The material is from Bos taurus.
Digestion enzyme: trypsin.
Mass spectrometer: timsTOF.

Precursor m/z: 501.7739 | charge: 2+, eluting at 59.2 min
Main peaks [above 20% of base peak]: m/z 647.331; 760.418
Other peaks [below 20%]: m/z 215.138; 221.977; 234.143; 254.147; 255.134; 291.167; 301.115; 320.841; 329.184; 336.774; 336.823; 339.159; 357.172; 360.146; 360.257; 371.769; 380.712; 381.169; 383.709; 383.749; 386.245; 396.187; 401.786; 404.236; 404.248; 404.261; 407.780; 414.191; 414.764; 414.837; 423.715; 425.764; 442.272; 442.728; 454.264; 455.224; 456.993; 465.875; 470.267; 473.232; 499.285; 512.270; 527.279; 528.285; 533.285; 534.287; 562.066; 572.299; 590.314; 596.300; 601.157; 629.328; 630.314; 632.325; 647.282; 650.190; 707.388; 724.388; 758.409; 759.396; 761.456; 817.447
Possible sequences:
1. KNLGGNPFR: 0.75
2. none of these: 0.25
Labelled peaks:
380.712  y7^2
470.267  b5
533.285  y4
590.314  y5
630.314  y6-17
647.331  y6
760.418  y7